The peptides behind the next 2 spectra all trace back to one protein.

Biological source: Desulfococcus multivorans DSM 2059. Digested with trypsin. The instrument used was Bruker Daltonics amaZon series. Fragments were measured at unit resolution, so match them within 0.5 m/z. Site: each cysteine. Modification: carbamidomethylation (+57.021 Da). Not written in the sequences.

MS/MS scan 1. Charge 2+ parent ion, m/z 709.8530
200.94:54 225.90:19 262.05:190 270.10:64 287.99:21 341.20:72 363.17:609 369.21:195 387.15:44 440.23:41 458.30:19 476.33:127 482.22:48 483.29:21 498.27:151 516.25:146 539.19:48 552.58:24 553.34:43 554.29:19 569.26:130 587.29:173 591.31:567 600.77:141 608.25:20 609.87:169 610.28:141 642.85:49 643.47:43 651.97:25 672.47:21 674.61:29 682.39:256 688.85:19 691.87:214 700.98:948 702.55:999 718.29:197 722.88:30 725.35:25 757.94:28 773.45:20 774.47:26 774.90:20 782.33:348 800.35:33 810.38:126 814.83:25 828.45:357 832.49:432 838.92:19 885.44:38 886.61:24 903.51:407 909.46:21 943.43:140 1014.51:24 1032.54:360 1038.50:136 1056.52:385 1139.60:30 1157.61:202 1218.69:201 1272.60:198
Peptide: AESVEALQDLTDK (very strong)
Matched peaks: parent-H2O 2+ (700.98), y3 (363.17), y5 (591.31), y7 (832.49), y8 (903.51), b10 (1056.52), y9 (1032.54), b8 (828.45), b7-H2O (682.39), b11 (1157.61), y11 (1218.69), b12 (1272.60), b4-H2O (369.21), y2 (262.05), b6 (587.29), y11 2+ (609.87), b5-H2O (498.27), b5 (516.25), b9 (943.43), b10-H2O (1038.50), b6-H2O (569.26), y4 (476.33), b8-H2O (810.38), b3-H2O (270.10), b4 (387.15), y8-H2O (885.44), a8 (800.35), b11-H2O (1139.60), y8-H2O 13C (886.61), y9-H2O (1014.51), b3 (287.99), a7 (672.47), y4-H2O (458.30)

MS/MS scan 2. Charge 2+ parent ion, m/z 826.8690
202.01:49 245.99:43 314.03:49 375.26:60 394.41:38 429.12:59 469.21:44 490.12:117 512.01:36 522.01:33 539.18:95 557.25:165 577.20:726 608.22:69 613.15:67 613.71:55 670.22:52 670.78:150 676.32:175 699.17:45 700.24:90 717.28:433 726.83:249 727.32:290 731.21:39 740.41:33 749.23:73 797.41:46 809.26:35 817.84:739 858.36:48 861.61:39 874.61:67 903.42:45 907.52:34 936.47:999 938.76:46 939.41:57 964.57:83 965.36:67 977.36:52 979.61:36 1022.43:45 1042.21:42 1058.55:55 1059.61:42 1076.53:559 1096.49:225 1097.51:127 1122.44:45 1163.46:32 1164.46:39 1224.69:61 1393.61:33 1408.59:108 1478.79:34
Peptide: AELDQCPYVSDEAR (very strong)
Matched peaks: y8 (936.47), parent-H2O 2+ (817.84), y5 (577.20), b9 (1076.53), b6 (717.28), y12 2+ (727.32), y9 (1096.49), y6 (676.32), b5 (557.25), y11 2+ (670.78), y9 13C (1097.51), y4 (490.12), b5-H2O (539.18), b6-NH3 (700.24), y10 (1224.69), y3 (375.26), b4 (429.12), b9-H2O (1058.55), b8 (977.36), b3 (314.03), b7-NH3 (797.41), b6-H2O (699.17), y2 (245.99), b9-H2O 13C (1059.61), b13 (1478.79), b10 (1163.46)

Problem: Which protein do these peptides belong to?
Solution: CO dehydrogenase/acetyl-CoA synthase delta subunit, TIM barrel (dsmv_0561, S7TGG6).

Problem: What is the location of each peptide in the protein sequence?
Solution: AELDQCPYVSDEAR (37-50), AESVEALQDLTDK (208-220).

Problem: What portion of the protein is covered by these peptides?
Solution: The sequence coverage is 27 of 448 residues, equal to 6%.